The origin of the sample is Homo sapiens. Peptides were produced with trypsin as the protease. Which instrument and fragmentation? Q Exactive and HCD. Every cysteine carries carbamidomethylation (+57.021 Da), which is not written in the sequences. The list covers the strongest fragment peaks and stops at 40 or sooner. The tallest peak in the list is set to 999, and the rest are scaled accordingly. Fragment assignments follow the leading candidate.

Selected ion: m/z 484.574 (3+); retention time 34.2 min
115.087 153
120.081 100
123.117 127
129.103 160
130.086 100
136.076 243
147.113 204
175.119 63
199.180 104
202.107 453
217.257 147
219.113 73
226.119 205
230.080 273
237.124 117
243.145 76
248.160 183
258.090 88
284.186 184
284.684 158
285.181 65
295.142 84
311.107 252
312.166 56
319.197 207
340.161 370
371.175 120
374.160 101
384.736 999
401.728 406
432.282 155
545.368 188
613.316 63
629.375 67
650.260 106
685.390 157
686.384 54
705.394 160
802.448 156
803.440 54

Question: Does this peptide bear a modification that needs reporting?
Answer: Yes, record oxidation on M2.

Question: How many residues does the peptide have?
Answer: Residues: 12.

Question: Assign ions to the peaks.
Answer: 401.728 (y7(2+)) | 340.161 (internal PQN) | 311.107 (b2) | 136.076 (Imm-Y) | 319.197 (y3) | 147.113 (y1) | 545.368 (y5) | 248.160 (y2) | 129.103 (y1-18) | 705.394 (y6) | 802.448 (y7) | 432.282 (y4) | 371.175 (internal PCI) | 650.260 (b5) | 130.086 (y1-17)

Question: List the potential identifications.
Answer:
1) YM[Oxidation]PQNPCIIATK (99%)

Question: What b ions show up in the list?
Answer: b2 and b5.

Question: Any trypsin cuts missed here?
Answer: The peptide contains none.

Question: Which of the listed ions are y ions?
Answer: y1, y2, y3, y4, y5, y6 and y7.

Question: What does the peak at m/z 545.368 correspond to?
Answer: That peak, m/z 545.368, is y5: the last 5 residues (IIATK), charge 1+.